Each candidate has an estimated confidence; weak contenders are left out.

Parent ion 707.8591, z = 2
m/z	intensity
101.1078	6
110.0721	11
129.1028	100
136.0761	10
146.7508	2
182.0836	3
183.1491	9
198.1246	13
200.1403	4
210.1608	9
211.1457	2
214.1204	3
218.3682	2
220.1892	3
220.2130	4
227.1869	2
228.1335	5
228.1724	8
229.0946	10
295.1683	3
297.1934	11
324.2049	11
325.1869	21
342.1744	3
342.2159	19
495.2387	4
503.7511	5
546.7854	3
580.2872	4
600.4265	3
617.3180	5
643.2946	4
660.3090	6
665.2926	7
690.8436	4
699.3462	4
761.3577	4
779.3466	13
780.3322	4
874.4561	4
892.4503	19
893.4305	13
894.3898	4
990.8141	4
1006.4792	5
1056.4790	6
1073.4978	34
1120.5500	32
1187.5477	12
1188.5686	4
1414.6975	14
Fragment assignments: y9+ at 1073.4978, b10+ at 1120.5500, b3-NH3+ at 325.1869, b3+ at 342.2159, b8+ at 892.4503, y10+ at 1187.5477, immonium H at 110.0721, b3-H2O+ at 324.2049, immonium Y at 136.0761, internal-NN at 229.0946, b2-H2O+ at 210.1608, b2+ at 228.1724, y5+ at 660.3090, a1+ at 101.1078, y9-NH3+ at 1056.4790, internal-NL at 228.1335, b11++ at 617.3180, b9++ at 503.7511, y5-NH3+ at 643.2946, y6+ at 761.3577, b8-H2O+ at 874.4561, internal-NL-CO at 200.1403, precursor-NH3++ at 699.3462, b9-NH3++ at 495.2387, internal-NNL at 342.1744, y1+ at 182.0836, internal-VN at 214.1204, y2+ at 295.1683, b2-NH3+ at 211.1457
First choice: KVNPSQTHNNLY, 0.99
Chemical formula: C61H95N19O20 | Precursor error: +2.5 ppm | Matched intensity: 54% | Cleavages seen: 8 of 11 | Order not fixed by the main ion series: K1-V2, P4-Q6

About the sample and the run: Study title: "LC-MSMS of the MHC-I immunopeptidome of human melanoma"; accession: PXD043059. The sample comes from Homo sapiens. Sample details: extract: MHC class I immunoprecipitated peptides. The peptides under study were measured in the absence of a protease digestion step. Data were collected on orbitrap.